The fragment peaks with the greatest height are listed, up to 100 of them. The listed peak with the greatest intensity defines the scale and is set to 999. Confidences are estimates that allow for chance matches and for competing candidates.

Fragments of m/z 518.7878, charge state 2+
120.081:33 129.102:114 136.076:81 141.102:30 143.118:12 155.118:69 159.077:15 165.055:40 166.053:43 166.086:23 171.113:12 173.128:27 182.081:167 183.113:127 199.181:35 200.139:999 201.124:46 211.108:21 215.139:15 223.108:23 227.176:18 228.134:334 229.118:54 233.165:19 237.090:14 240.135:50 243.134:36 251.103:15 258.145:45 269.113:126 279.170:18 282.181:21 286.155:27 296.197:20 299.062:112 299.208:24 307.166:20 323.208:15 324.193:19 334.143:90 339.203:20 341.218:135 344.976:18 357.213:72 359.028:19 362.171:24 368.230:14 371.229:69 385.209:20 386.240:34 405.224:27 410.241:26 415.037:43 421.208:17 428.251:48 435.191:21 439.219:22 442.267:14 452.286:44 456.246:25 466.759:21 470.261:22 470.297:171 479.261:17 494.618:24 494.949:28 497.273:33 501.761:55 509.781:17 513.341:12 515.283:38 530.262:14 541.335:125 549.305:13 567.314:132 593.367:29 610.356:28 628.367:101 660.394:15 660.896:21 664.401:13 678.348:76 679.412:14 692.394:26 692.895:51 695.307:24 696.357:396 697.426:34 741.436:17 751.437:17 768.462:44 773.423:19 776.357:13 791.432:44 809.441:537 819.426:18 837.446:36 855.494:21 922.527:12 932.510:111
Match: NLIEKVASY
Estimated probability: 99%
Molecular formula: C47H77N11O15
Precursor error: +1.0 ppm
Explained intensity: 66%
Cleavages seen: 8 of 8
Order not fixed by the main ion series: none
Fragment matches:
ion	m/z
imm Y	136.076
internal VA-CO	143.118
internal AS	159.077
internal VA	171.113
y1	182.081
internal LI-CO	199.181
a2	200.139
b2-NH3	211.108
internal IE-CO	215.139
internal LI	227.176
b2	228.134
internal EK-H2O	240.135
internal IE	243.134
y2-H2O	251.103
internal EK	258.145
y2	269.113
internal KVA	299.208
b3-H2O	323.208
b3-NH3	324.193
internal EKV-H2O	339.203
b3	341.218
internal EKV	357.213
internal IEK	371.229
internal KVAS	386.240
y7^2	405.224
y4-H2O	421.208
b8^2	428.251
y4	439.219
a4	442.267
b4	470.261
internal IEKV	470.297
p-H2O^2	509.781
y5-H2O	549.305
y5	567.314
y6-H2O	678.348
b6-H2O	679.412
y6	696.357
b6	697.426
b7-NH3	751.437
b7	768.462
y7-H2O	791.432
y7	809.441
b8	855.494
y8	922.527

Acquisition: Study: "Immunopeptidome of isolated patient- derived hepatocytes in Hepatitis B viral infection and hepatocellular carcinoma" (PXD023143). organism=Homo sapiens. Conditions of this sample: extract: HLA-I bound peptides (immunoprecipitation). Enzyme: none (no digestion step). MS2 spectra: HCD, acquired on Orbitrap Fusion Lumos.